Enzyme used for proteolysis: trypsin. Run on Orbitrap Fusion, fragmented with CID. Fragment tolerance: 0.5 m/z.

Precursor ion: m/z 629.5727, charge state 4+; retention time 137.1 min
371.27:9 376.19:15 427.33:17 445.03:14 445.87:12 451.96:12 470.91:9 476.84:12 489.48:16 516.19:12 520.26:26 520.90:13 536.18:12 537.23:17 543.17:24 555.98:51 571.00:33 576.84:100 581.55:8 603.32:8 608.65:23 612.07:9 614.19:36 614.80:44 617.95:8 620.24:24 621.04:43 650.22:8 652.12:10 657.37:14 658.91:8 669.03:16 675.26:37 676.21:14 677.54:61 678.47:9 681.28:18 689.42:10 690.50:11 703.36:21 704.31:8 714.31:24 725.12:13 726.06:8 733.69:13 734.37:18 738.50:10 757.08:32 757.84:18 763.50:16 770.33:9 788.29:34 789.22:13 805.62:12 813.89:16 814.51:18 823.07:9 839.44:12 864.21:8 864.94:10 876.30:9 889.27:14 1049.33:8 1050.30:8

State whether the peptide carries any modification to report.
Modified: yes (carbamidomethylation on C9 and a TMT 6/10/11-plex tag on K20).

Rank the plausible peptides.
1) VEDMAELTC[+57.0215]LNEASVLHNLK[+229.1629]	99%

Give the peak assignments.
376.19 [y1]; 489.48 [y2]; 555.98 [y8++]; 576.84 [y13+++]; 581.55 [b10++]; 603.32 [y3]; 614.80 [y14+++]; 675.26 [b6]; 676.21 [b6 13C]; 677.54 [y10++]; 703.36 [b12++]; 770.33 [b7-H2O]; 788.29 [b7]; 789.22 [b7 13C]; 813.89 [y12++]; 889.27 [b8]; 1049.33 [b9]